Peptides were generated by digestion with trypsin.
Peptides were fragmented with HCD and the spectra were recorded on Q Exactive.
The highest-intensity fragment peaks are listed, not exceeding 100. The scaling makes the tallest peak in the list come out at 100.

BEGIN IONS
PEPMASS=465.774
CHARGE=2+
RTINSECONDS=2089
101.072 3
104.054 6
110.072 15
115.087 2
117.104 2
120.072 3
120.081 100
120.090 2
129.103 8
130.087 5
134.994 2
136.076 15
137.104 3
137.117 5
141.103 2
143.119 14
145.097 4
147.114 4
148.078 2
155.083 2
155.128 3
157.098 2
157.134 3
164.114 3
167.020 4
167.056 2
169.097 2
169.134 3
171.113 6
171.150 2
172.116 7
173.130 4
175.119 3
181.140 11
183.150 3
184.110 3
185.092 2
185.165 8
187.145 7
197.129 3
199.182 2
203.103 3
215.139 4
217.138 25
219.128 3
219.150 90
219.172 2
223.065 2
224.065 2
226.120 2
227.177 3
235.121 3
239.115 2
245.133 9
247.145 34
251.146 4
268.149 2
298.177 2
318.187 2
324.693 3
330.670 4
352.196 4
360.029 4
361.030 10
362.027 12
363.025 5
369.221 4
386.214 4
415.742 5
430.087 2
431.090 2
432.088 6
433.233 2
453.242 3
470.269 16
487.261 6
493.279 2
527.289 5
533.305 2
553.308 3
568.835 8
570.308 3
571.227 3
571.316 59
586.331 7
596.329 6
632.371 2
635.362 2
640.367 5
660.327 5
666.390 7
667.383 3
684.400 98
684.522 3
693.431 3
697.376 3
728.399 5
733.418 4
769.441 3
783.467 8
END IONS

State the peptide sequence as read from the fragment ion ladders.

The neutral mass calculated from the precursor m/z 465.774 and charge 2+ is 929.533 Da.

Here is the y series, read from the C-terminus and starting from water plus a proton (19.018):
y1 181.140: +162.122 = R(+6.02)
y3 369.221: +188.081 = a gap (could be G + M, or S + T, in either order)
y4 470.269: +101.048 = T
y5 571.316: +101.047 = T
y6 684.400: +113.084 = L/I
y7 783.467: +99.067 = V
How far from the last y ion to MH+? 147.07 = F

Putting the steps together: FVLTT[gap 188.081]R[Label:13C(6)]. This is not a full sequence. L = Leu or Ile.

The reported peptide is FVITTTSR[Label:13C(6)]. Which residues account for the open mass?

TS weighs 188.080, for the gap of 188.081.
Its calculated mass is 929.528 Da, and the precursor gives 929.533.

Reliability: near certain
Annotation: 120.08: imm. F, 164.11: y1-NH3, 181.14: y1, 185.09: TT-H2O internal, 187.15: IT-CO internal, 197.13: IT-H2O internal, 203.10: TT internal, 215.14: IT internal, 219.15: a2, 247.15: b2, 251.15: y2-NH3, 352.20: y3-NH3, 369.22: y3, 453.24: y4-NH3, 470.27: y4, 553.31: y5-H2O, 571.32: y5, 666.39: y6-H2O, 684.40: y6, 783.47: y7